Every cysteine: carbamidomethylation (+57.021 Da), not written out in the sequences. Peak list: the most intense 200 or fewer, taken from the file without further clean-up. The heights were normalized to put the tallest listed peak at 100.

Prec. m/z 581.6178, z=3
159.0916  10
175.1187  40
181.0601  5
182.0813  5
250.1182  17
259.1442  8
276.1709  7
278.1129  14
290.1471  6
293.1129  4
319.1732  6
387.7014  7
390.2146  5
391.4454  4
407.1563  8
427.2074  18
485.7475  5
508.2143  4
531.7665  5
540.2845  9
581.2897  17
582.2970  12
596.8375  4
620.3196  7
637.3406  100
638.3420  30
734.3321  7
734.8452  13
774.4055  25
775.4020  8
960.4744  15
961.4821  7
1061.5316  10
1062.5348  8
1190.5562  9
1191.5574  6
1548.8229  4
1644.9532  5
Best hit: FKNYETWHPLHDR, probability 0.99
Modified residues: none
Molecular formula: C81H111N23O21
Cleavages seen: 11 of 12
Protein's organism: Cupriavidus metallidurans
Neutral mass: 1741.832 Da
Residues the ladder does not order: F1-K2
Peak identities: 159.0916 is Imm-W, 175.1187 is y(1), 250.1182 is NY-CO internal, 259.1442 is b(2)-NH3, 276.1709 is b(2), 278.1129 is NY internal, 290.1471 is y(2), 293.1129 is YE internal, 319.1732 is y(5)^2, 387.7014 is y(6)^2, 390.2146 is b(3), 407.1563 is NYE internal, 427.2074 is y(3), 540.2845 is y(4), 620.3196 is y(5)-NH3, 637.3406 is y(5), 638.3420 is y(5)+i, 734.3321 is y(11)^2, 774.4055 is y(6), 775.4020 is y(6)+i, 960.4744 is y(7), 961.4821 is y(7)+i, 1061.5316 is y(8), 1062.5348 is y(8)+i, 1190.5562 is y(9), 1191.5574 is y(9)+i

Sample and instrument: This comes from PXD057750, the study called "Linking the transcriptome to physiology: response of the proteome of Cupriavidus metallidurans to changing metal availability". The sample under study is from Cupriavidus metallidurans CH34. Recorded for this sample: medium: Tris-buffered mineral salt medium with sodium gluconate. Digestion protease: trypsin. Run on Orbitrap Exploris 480, fragmented with HCD.